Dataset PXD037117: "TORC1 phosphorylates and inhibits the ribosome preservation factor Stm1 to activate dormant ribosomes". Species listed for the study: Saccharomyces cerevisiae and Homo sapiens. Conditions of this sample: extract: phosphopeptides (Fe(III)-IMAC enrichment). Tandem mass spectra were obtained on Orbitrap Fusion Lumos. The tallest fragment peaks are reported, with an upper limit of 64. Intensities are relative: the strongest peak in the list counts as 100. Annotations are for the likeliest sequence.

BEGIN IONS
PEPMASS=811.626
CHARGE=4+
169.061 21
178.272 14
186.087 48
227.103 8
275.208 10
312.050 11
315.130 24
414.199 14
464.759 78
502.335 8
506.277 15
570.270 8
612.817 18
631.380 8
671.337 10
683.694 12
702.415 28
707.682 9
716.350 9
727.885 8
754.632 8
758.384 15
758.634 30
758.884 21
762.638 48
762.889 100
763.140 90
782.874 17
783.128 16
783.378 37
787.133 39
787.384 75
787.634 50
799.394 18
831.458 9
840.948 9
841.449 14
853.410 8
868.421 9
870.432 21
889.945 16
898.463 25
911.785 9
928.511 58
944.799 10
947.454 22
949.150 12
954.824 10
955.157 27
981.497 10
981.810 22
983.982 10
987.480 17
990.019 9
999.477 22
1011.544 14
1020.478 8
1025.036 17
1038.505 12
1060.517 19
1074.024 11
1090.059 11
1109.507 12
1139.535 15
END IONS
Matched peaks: y2 = 275.208 | y4 = 502.335 | y5 = 631.380 | y6 = 702.415 | y7 = 831.458 | y8 = 928.511 | y8(2+) = 464.759 | y15(2+) = 889.945 | y16(2+) = 947.454 | b2 = 186.087 | b3 = 315.130 | b4 = 414.199 | b6 = 671.337 | b7 = 799.394 | b8 = 870.432 | b9 = 999.477 | y9-98 = 1011.544 | y9-98(2+) = 506.277 | y15-98(2+) = 840.948 | y16-98(2+) = 898.463 | y18-98(2+) = 1038.505 | y19-98(2+) = 1074.024 | b2-17 = 169.061 | b8-17 = 853.410 | b11-98 = 1139.535 | b11-98(2+) = 570.270 | parent-98(4+) = 787.133 | PE internal = 227.103 | parent-98(4+)+i = 787.384 | parent-98(4+)+2i = 787.634 | y15-98(2+)+i = 841.449
Rank 1: GQEVKEQAEAS(+79.97)IDNLKNEAT(+79.97)PEAEQVKK
P(correct): 99%
Other possibilities: nothing close
PTMs: phosphorylation on S11 and phosphorylation on T20 | Bonds covered: 15 of 27 | Measured neutral mass: 3242.475 Da | Stretches of unproven order: G1-Q2, K5-E6, A10-I12, N14-T20, Q25-V26